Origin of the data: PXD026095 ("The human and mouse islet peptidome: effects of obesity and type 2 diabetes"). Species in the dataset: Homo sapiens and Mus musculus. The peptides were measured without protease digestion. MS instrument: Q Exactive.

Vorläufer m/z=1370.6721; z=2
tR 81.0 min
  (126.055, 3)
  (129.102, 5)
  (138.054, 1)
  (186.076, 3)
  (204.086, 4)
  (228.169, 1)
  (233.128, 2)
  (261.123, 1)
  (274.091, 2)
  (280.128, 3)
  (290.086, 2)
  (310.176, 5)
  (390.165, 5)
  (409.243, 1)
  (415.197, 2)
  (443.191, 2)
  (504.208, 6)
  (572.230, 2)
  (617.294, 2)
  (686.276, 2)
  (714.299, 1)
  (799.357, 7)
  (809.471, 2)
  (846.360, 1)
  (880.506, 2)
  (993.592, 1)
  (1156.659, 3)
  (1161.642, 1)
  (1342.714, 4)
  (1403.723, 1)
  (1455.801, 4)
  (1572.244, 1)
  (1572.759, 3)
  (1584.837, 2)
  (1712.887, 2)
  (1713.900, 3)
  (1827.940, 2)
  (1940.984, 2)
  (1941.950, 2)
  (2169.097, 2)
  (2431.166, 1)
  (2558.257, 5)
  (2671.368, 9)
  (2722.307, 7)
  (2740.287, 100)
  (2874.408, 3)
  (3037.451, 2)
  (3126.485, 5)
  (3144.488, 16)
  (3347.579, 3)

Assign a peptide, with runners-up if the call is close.
(pyro)-QAPYENLNDQELGEYLARMLVKY [99%]

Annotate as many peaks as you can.
mz,ion
310.176,y2 +KY
409.243,y3 +V
809.471,y6 +RML
880.506,y7 +A
993.592,y8 +L
1156.659,y9 +Y
1342.714,y11 +GE
1455.801,y12 +L
1584.837,y13 +E
1712.887,y14 +Q
1827.940,y15 +D
1941.950,y16 +N
2169.097,y18 +NL
2558.257,y21 +PYE
280.128,b3 +(pyro)-QAP
443.191,b4 +Y
572.230,b5 +E
686.276,b6 +N
799.357,b7 +L
2431.166,b21
415.197,a4
390.165,internal PYE
504.208,internal PYEN
617.294,internal PYENL
1713.900,y14 M+1

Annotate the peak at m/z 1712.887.
The ion y14 gives the peak at m/z 1712.887; it corresponds to the last 14 residues (QELGEYLARMLVKY), charge 1+.

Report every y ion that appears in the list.
y2, y3, y6, y7, y8, y9, y11, y12, y13, y14, y15, y16, y18 and y21.